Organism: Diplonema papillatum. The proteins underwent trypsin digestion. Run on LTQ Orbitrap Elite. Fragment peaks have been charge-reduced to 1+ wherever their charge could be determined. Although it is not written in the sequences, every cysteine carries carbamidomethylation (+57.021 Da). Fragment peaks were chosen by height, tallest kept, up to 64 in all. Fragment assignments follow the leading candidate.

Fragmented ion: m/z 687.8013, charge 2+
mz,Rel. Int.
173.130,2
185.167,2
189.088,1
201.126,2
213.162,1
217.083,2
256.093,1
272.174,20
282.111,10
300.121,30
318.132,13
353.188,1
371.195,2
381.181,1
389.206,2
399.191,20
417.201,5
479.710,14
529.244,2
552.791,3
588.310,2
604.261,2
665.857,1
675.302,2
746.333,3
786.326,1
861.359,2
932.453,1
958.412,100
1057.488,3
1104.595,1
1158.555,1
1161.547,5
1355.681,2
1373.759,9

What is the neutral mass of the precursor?
The calculation (m/z − 1.00728) × 2 returns 1373.588 Da.

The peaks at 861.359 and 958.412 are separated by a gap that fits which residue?
Observed 97.053, residue mass 97.053, matched to proline (P).

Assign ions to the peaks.
173.130 (int TV-CO), 189.088 (a2+), 201.126 (int TV), 217.083 (b2+), 272.174 (y2+), 300.121 (b3-H2O+), 318.132 (b3+), 389.206 (a4+), 399.191 (b4-H2O+), 417.201 (b4+), 479.710 (y9++), 529.244 (y10++), 604.261 (y5+), 746.333 (y7+), 861.359 (y8+), 958.412 (y9+), 1057.488 (y10+)

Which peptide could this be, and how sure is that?
DTTVPDAACGDPR
Probability correct: 0.99

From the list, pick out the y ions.
y2, y5, y7, y8, y9 and y10.

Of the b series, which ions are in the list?
b2, b3 and b4.

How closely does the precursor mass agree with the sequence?
Computed m/z 687.8013, giving -0.1 ppm error.